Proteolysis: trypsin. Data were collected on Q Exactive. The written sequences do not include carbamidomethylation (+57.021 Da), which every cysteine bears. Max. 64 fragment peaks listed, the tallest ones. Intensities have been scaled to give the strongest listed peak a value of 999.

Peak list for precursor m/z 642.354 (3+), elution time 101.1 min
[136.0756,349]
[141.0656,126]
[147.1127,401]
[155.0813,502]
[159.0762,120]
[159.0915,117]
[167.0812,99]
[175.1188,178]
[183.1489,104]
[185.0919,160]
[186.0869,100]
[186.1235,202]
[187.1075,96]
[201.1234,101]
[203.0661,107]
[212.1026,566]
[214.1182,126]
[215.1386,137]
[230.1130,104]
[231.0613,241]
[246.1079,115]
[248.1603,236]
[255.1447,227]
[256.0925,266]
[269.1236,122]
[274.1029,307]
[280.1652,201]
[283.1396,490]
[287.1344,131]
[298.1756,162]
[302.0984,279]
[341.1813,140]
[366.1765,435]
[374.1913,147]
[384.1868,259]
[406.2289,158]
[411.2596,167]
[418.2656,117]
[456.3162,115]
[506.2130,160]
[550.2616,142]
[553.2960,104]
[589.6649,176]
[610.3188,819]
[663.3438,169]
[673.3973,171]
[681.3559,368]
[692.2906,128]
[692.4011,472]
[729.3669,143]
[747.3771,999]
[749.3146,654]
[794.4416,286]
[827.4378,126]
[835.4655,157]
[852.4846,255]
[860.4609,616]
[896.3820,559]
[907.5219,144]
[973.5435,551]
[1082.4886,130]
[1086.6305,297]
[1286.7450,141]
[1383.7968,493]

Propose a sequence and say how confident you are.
{"GTPGGATPSLLLLHGFSATK": 0.99}

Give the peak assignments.
mz,ion
141.07,b2-H2O
147.11,y1
159.08,b2
186.09,GGA internal
212.10,PGG internal
230.11,GAT internal
248.16,y2
280.17,PSL-H2O internal
283.14,PGGA internal
287.13,GGAT internal
298.18,PSL internal
374.19,y7++
384.19,PGGAT internal
406.23,y4
411.26,PSLL internal
553.30,y5
589.66,y18+++
610.32,y6
692.40,y13++
729.37,y7-H2O
747.38,y7
835.47,y17++
860.46,y8
973.54,y9
1086.63,y10
1286.75,y12
1383.80,y13